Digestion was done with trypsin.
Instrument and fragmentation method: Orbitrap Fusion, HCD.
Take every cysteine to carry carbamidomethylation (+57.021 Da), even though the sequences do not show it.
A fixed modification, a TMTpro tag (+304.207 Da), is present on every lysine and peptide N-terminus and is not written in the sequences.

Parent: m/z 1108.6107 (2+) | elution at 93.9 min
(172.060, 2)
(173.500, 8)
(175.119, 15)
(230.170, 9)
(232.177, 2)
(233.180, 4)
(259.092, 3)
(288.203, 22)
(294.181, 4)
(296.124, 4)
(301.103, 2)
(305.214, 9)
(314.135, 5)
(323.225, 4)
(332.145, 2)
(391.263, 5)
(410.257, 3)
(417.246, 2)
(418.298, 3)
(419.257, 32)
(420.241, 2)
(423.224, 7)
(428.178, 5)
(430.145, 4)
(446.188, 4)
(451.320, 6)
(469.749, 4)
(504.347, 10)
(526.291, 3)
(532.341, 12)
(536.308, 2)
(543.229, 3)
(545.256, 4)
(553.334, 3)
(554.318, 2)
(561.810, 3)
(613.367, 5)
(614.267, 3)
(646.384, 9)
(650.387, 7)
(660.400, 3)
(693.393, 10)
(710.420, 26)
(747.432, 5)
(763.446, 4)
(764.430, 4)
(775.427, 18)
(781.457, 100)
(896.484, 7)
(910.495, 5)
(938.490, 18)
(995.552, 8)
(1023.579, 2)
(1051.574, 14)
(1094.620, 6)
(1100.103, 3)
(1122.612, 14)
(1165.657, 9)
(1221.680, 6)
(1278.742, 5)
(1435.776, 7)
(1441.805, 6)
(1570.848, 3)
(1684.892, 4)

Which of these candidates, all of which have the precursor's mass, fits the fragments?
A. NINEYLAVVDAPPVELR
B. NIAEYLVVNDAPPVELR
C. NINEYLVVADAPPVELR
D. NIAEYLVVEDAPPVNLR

A; NINEYLAVVDAPPVELR. Matched b and y ions stand at 23 for A, 11 for B, 19 for C and 5 for D.

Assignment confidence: 99%
Fragment matches: 175.119 [y1] | 288.203 [y2] | 417.246 [y3] | 613.367 [y5] | 710.420 [y6] | 781.457 [y7] | 896.484 [y8] | 995.552 [y9] | 1094.620 [y10] | 1165.657 [y11] | 1278.742 [y12] | 1441.805 [y13] | 1570.848 [y14] | 1684.892 [y15] | 419.257 [b1] | 532.341 [b2] | 646.384 [b3] | 775.427 [b4] | 938.490 [b5] | 1051.574 [b6] | 1122.612 [b7] | 1221.680 [b8] | 1435.776 [b10] | 693.393 [y6-NH3] | 763.446 [y7-H2O] | 764.430 [y7-NH3] | 391.263 [a1] | 504.347 [a2] | 747.432 [a4] | 910.495 [a5] | 1023.579 [a6] | 1100.103 [precursor-NH3++] | 294.181 [PPV internal] | 423.224 [PPVE internal] | 536.308 [PPVEL internal] | 305.214 [intact tag]